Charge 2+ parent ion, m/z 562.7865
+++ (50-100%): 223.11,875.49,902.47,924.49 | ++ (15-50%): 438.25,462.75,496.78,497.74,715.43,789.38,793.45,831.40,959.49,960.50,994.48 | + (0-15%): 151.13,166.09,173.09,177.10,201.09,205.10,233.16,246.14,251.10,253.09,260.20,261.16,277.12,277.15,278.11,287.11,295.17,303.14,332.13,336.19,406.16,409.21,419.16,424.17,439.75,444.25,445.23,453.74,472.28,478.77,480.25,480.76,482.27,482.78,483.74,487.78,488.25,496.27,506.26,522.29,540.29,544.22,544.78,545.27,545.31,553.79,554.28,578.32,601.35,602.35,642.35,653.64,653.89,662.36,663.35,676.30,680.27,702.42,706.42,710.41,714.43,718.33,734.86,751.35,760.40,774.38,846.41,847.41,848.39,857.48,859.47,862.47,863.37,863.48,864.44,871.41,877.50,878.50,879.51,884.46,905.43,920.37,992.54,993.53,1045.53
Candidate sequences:
1. AEMSKELLGF (firm)
Modified residues: none
Elemental formula: C50H81N11O16S
Explained intensity: 46%
Cleavages seen: 8 of 9
Protein match: Mast cell-expressed membrane protein 1 (MCEMP1, Q8IX19)
Organism: Homo sapiens
Neutral mass: 1123.558 Da
Order taken from the database: A1-E2
Peak annotations:
- b8, 902.47
- y8, 924.49
- y2, 223.11
- y7, 793.45
- b7, 789.38
- b9 M+1, 960.50
- b9, 959.49
- y8(2+), 462.75
- y3, 336.19
- b2, 201.09
- y6, 706.42
- y1, 166.09
- b4, 419.16
- y5, 578.32
- precursor-H2O(2+) M+1, 554.28
- a2, 173.09
- precursor-H2O(2+), 553.79
- b9(2+), 480.25
- b3, 332.13
- b8-H2O, 884.46
- b6, 676.30
- y2-H2O, 205.10
- y8-H2O(2+), 453.74

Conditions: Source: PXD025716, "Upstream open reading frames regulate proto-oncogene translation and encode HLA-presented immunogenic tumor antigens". The material is from Homo sapiens. Experimental condition: material: CD34-enriched hematopoietic progenitor cells from mobilized blood; clinical group: benign (no hematological malignancy); extract: HLA class I peptides (W6/32 immunoaffinity); method: nano-LC-MS/MS, Orbitrap Fusion Lumos, CID, positive. The samples were not digested with a protease. Tandem mass spectra were obtained by CID.